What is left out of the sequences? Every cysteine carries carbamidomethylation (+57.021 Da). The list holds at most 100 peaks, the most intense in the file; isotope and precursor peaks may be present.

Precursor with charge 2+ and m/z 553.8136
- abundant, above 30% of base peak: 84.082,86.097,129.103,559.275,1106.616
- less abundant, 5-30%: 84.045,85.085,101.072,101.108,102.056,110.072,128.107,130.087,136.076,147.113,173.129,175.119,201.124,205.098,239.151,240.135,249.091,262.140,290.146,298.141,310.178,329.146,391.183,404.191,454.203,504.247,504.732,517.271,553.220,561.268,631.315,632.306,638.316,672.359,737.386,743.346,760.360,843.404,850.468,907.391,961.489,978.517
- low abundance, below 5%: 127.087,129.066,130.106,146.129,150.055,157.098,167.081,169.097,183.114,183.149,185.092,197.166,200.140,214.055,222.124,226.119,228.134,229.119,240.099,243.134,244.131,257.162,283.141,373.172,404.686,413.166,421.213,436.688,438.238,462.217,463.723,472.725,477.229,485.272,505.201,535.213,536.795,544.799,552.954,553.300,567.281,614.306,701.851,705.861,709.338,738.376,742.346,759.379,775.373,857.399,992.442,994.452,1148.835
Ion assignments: 147.113 -> y1 +K, 310.178 -> y2 +Y, 438.238 -> y3 +Q, 567.281 -> y4 +E, 638.316 -> y5 +A, 737.386 -> y6 +V, 850.468 -> y7 +L, 978.517 -> y8 +Q, 257.162 -> b2 +KQ, 129.103 -> y1-H2O, 130.087 -> y1-NH3, 421.213 -> y3-NH3, 961.489 -> y8-NH3, 239.151 -> b2-H2O, 240.135 -> b2-NH3, 101.108 -> a1, 329.146 -> internal AEQ, 84.045 -> imm E-H2O, 84.082 -> imm K-NH3, 86.097 -> imm L/I, 101.072 -> imm Q, 102.056 -> imm E, 136.076 -> imm Y, 85.085 -> imm K-NH3 isotope, 130.106 -> y1-H2O isotope
Candidate: KQLVAEQYK
Estimated confidence: very high
Chemical formula: C50H83N13O15; Calculated monoisotopic mass: 1105.6132 Da; Intensity explained: 50%; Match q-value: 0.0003; Observed mass: 1105.613 Da; Stretches of unproven order: none

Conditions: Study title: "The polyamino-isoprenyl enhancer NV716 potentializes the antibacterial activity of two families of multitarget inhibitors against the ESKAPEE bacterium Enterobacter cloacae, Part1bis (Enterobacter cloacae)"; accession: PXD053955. The sample material stems from Enterobacter cloacae. Enzyme used for proteolysis: trypsin. For these measurements the instrument was Q Exactive Plus. Fragments with a clear isotope pattern were recalculated as singly charged ions.